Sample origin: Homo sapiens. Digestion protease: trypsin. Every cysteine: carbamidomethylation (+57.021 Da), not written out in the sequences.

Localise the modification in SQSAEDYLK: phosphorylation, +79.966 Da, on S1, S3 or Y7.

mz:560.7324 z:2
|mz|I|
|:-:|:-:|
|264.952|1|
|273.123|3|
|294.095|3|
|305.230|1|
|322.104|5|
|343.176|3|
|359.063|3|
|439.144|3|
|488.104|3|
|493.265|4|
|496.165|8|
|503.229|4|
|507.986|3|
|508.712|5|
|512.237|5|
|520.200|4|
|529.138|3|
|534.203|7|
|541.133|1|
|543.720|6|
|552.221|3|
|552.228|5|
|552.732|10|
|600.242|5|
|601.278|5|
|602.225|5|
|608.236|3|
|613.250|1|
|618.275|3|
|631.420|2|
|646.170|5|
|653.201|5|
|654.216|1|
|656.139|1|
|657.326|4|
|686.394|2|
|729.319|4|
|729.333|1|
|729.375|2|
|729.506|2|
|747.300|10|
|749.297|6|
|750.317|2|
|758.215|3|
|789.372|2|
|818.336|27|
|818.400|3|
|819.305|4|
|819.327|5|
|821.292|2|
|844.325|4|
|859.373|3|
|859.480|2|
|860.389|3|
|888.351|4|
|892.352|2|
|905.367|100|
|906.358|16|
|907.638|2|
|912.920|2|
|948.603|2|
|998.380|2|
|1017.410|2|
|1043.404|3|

Placement on Y7 fits y3 at 503.229, y5 at 747.300 and y6 at 818.336; placement on S3 does not. y5 at 747.300, y6 at 818.336 and y7 at 905.367 can be explained by Y7 but not by S1. The site is Y7, and the peptide is written SQSAEDY(+79.97)LK.

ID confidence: 0.98
Ions assigned: y3 at 503.23; y5 at 747.30; y6 at 818.34; y7 at 905.37; y4-H2O at 600.24; y7-NH3 at 888.35; y8-NH3^2 at 508.71; precursor-NH3^2 at 552.22; internal DY(+79.97) at 359.06; internal EDY(+79.97) at 488.10